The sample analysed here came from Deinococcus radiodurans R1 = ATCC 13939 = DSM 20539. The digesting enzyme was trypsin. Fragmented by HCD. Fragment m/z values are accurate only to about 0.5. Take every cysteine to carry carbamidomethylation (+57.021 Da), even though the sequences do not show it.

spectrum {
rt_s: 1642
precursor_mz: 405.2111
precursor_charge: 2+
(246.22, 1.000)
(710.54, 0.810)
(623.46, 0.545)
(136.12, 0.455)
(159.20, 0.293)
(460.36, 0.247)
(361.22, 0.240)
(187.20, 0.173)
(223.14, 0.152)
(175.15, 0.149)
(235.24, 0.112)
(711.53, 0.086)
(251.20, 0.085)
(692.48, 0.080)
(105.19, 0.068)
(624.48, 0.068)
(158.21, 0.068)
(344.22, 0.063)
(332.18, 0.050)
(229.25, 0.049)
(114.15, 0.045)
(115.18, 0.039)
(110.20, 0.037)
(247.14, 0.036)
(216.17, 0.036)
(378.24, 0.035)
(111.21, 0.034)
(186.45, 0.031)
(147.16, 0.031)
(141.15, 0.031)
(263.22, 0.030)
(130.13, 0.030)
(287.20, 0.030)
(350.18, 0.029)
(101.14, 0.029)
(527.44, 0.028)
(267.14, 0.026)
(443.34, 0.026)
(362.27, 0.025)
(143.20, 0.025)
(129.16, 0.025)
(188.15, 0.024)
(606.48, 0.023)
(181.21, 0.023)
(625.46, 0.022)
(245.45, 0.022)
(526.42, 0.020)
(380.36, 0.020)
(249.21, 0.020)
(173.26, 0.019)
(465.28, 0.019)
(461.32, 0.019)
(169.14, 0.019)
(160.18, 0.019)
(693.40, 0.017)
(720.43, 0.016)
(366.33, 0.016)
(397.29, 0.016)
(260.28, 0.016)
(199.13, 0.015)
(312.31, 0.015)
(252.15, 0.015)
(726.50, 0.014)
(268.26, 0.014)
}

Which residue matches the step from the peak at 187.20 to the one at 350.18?
The gap equals 162.98 and corresponds to tyrosine (Y), which has a residue mass of 163.06.

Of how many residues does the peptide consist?
It has 7 residues.

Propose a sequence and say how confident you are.
VSYVDAR
Confidence: almost certain, 99%

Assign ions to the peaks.
246.22 y2, 710.54 y6, 623.46 y5, 136.12 Imm-Y, 159.20 a2, 460.36 y4, 361.22 y3, 187.20 b2, 175.15 y1, 711.53 y6 M+1, 692.48 y6-H2O, 624.48 y5 M+1, 158.21 y1-NH3, 344.22 y3-NH3, 332.18 b3-H2O, 229.25 y2-NH3, 350.18 b3, 443.34 y4-NH3, 362.27 y3 M+1, 461.32 y4 M+1

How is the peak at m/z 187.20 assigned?
The peak at m/z 187.20 is assigned to b2, which represents the first 2 residues (VS), charge 1+.

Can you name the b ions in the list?
b2 and b3.

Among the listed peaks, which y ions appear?
y1, y2, y3, y4, y5 and y6.

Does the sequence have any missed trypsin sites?
Zero.